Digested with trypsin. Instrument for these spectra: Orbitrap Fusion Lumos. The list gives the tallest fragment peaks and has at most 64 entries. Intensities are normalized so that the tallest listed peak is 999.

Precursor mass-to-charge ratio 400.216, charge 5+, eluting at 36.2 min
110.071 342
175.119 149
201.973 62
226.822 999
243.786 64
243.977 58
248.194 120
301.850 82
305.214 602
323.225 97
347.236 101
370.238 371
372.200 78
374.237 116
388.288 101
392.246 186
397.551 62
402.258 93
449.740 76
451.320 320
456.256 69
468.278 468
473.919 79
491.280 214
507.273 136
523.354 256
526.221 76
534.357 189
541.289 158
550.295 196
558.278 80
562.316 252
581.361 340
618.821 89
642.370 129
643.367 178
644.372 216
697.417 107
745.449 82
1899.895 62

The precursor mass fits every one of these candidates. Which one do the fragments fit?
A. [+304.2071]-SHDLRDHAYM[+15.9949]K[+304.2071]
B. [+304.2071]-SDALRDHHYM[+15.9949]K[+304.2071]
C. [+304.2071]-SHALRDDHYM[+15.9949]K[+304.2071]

Answer: B

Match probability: 99%
Assigned peaks:
| m/z | ion |
|---|---|
| 110.071 | immonium H |
| 305.214 | tag ion |
| 392.246 | b1 |
| 449.740 | y4 2+ |
| 451.320 | y1 |
| 456.256 | internal DALR |
| 473.919 | y8 3+ |
| 507.273 | b2 |
| 534.357 | y2-CH4SO |
| 541.289 | b7-H2O 2+ |
| 550.295 | b7 2+ |
| 618.821 | b8 2+ |
| 697.417 | y3-CH4SO |